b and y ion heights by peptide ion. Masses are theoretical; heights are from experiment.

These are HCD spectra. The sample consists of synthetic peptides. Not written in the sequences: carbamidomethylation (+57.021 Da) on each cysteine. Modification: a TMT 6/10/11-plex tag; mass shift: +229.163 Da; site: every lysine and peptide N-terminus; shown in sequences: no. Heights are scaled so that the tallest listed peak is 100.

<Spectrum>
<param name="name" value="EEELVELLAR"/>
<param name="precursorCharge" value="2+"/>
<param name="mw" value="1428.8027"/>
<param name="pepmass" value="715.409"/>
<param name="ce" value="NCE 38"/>
<productMz>175.119 246.156 359.213 472.324 488.255 601.367 617.298 700.435 730.382 813.519 829.450 942.562 958.493 1071.577 1184.661</productMz>
<height>95 16 30 55 29 10 57 15 81 26 52 20 100 57 9</height>
<annotation>"y1" "y2" "b1" "y4" "b2" "y5" "b3" "y6" "b4" "y7" "b5" "y8" "b6" "b7" "b8"</annotation>
</Spectrum>

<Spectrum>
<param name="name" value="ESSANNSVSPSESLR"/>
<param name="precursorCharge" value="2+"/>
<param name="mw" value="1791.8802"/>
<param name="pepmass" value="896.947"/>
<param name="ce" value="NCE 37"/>
<productMz>175.119 288.203 359.213 375.235 446.245 504.278 533.277 604.314 688.362 718.357 775.394 832.400 874.463 919.432 961.495 1018.500 1075.538 1105.532 1189.581 1260.618 1347.650 1418.660 1434.682 1618.776</productMz>
<height>87 13 100 67 47 7 47 40 60 47 53 47 27 67 33 53 27 60 27 20 20 13 47 20</height>
<annotation>"y1" "y2" "b1" "y3" "b2" "y4" "b3" "b4" "y6" "b5" "y7" "b6" "y8" "b7" "y9" "b8" "y10" "b9" "y11" "y12" "y13" "b12" "y14" "b14"</annotation>
</Spectrum>

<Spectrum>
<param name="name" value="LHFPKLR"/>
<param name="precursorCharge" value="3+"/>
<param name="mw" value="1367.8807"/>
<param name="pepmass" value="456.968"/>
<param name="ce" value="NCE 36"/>
<productMz>175.119 240.660 288.203 314.194 343.254 371.760 445.295 480.313 513.824 541.350 597.892 627.382 645.461 742.514 889.582 1026.641</productMz>
<height>95 24 9 8 64 24 20 100 62 33 36 28 3 53 24 5</height>
<annotation>"y1" "b2++" "y2" "b3++" "b1" "y4++" "y5++" "b2" "y6++" "b5++" "b6++" "b3" "y3" "y4" "y5" "y6"</annotation>
</Spectrum>